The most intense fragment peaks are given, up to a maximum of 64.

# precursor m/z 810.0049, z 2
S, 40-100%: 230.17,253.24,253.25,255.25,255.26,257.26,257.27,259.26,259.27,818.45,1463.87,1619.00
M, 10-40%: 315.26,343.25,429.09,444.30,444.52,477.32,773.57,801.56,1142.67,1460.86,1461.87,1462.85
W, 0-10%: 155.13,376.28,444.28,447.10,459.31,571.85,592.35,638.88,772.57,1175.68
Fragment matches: 376.28 is y(1), 477.32 is y(2), 592.35 is y(3), 818.45 is y(5), 638.88 is y(7)++, 343.25 is b(1), 444.30 is b(2), 801.56 is b(3), 1142.67 is b(6), 571.85 is b(6)++, 459.31 is y(2)-H2O, 315.26 is a(1), 773.57 is a(3), 1619.00 is p, 230.17 is cleaved tag
Call: [TMT6plex]-LTK[TMT6plex]PEDTK[TMT6plex] - 0.99
Elemental formula: C64[13C]12H130N13[15N]3O21
Precursor mass error: +2.6 ppm
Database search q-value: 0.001
Neutral mass: 1617.995 Da

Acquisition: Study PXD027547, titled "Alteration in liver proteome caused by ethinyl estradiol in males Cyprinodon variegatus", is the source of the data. The sample comes from Cyprinodon variegatus. Sample conditions: run type: fraction series; material: liver; sex: male; TMT mix: 5 ethinyl estradiol 100 ng/L pools and 5 solvent control (DMSO) pools; time: 7 days exposure. Enzyme used for proteolysis: trypsin. The peptides were measured on LTQ Orbitrap Elite.